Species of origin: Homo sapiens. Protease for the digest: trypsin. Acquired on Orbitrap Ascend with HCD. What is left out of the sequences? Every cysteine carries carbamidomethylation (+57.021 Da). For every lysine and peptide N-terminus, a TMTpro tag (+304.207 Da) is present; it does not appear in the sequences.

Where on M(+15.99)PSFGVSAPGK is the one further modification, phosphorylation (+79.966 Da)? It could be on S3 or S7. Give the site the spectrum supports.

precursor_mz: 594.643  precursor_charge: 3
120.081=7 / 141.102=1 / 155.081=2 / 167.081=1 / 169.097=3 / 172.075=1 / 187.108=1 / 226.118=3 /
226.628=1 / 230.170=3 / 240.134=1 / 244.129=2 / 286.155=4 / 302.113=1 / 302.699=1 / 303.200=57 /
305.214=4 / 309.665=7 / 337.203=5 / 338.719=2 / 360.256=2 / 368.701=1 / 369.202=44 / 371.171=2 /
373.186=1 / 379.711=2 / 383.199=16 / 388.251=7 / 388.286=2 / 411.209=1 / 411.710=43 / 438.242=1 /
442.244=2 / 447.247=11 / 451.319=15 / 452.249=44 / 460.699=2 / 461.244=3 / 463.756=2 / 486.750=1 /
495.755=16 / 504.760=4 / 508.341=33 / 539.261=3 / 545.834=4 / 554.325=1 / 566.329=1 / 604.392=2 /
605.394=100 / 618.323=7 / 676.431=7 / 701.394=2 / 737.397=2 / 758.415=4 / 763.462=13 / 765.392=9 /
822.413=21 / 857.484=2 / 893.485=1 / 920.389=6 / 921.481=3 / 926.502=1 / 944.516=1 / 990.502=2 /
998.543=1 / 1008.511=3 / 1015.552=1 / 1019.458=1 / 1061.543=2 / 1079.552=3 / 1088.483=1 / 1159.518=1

S3 accounts for y5 at 763.462, b5 at 920.389 and b6 at 1019.458, which S7 cannot do. S3 carries the modification: M(+15.99)PS(+79.97)FGVSAPGK.

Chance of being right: 99%
Assignments: 451.319 y1 +K, 508.341 y2 +G, 605.394 y3 +P, 303.200 y3++, 676.431 y4 +A, 338.719 y4++, 763.462 y5 +S, 452.249 b1 +M(+15.99), 920.389 b5, 1019.458 b6 +V, 618.323 b3-H3PO4, 765.392 b4-H3PO4, 822.413 b5-H3PO4, 921.481 b6-H3PO4, 1008.511 b7-H3PO4, 1088.483 b7-H2O, 1079.552 b8-H3PO4, 1159.518 b8-H2O, 141.102 internal AP-CO, 155.081 internal PG, 169.097 internal AP, 187.108 internal VS, 226.118 internal APG, 244.129 internal GVS, 120.081 imm. F, 305.214 tag ion